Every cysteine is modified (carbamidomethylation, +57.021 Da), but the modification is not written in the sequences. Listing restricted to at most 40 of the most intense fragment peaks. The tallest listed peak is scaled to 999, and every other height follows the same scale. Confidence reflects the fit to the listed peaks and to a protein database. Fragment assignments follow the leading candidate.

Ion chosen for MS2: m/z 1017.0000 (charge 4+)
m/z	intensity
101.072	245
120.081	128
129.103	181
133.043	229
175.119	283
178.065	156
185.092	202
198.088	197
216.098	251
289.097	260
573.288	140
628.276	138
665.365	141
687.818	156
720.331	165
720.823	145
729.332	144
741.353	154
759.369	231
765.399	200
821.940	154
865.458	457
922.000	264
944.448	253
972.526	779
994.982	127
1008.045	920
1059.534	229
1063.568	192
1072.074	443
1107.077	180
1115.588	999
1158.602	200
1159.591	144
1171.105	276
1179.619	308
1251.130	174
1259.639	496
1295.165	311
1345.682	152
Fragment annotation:
175.119 y1
665.365 y10 2+
765.399 y12 2+
821.940 y13 2+
865.458 y14 2+
922.000 y15 2+
972.526 y16 2+
1008.045 y17 2+
1072.074 y18 2+
1115.588 y19 2+
1179.619 y20 2+
1259.639 y21 2+
1295.165 y22 2+
1345.682 y23 2+
573.288 b6
759.369 b7
944.448 b9
1063.568 y18-NH3 2+
1107.077 y19-NH3 2+
1171.105 y20-NH3 2+
1251.130 y21-NH3 2+
741.353 b7-H2O
185.092 internal PS
198.088 internal QS-H2O
216.098 internal QS
289.097 internal CQ
101.072 imm(Q)
133.043 imm(C(cam))
Best match: LPSSSTWGQQSNTTACQSQATLSLAEIQKLEEERER with an M+1 precursor (prob. 90%)
Modifications: only the fixed ones
Elemental formula: C168H275N51O64S
Monoisotopic mass: 4062.9553 Da
Intensity explained: 82%
Bonds covered: 17 of 35
Protein: GRB10-interacting GYF protein 2 (GIGYF2, Q6Y7W6)
Species: Homo sapiens
Measured neutral mass: 4063.971 Da (M+1 peak)
Stretches of unproven order: L1-T6, G8-Q9, Q10-T13, A25-E26, I27-E35

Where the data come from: The sample analysed here came from Homo sapiens. Breast tumor biopsy proteomes were interpreted against reference proteome profiles of primary mammary fibroblasts (quiescent, TGFβ- or IL-1β-treated) and of a breast carcinoma cell line. This dataset holds the reference profile of untreated ZR-75-1 breast cancer cells, cytoplasmic fraction, analysed by label-free shotgun proteomics. Recorded for this sample: strain: ZR-75-1; material: cultured breast cancer cells; health: breast carcinoma cell line; method: label-free LC-MS/MS, Q Exactive. Digested with trypsin. MS/MS fragmentation: HCD.